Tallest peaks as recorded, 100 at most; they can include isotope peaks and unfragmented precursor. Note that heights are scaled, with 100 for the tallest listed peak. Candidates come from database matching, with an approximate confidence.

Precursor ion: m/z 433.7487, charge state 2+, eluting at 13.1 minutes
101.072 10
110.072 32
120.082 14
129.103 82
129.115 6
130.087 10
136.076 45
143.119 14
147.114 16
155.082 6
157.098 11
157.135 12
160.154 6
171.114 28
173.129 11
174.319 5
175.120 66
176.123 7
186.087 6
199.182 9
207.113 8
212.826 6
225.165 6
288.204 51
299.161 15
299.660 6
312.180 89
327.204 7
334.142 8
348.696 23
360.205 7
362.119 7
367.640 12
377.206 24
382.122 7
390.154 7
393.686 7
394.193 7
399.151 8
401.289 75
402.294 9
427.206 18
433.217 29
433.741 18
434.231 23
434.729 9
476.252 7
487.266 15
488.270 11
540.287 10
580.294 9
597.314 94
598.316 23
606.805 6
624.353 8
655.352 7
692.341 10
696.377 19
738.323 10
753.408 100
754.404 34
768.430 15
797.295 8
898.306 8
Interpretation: IGVGIN[+0.9840]HR (high)
Monoisotopic mass: 865.4770 Da; Error: +6.7 ppm; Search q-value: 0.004; Measured neutral mass: 865.483 Da
Fragment assignments: immonium H 110.072, internal GV-CO 129.103, immonium R 129.115, a2 143.119, internal GV 157.098, b2 171.114, y1 175.120, y1+i 176.123, y5^2 299.161, y5^2+i 299.660, y2 312.180, b4 327.204, y6^2 348.696, y7^2 377.206, y3 427.206, y4 540.287, y5-NH3 580.294, y5 597.314, y5+i 598.316, y6 696.377, y7 753.408

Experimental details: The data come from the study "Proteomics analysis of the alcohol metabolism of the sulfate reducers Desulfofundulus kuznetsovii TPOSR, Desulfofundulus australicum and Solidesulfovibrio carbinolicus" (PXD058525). Sample details: material: cells; genotype: wild type; treatment: electron donor: methanol; dose: 20 mM; medium: sulfate basal medium with cobalt and vitamin B12; time: mid-exponential phase. The proteins were cleaved with trypsin. Note that the data were acquired on Orbitrap Exploris 480 with HCD fragmentation.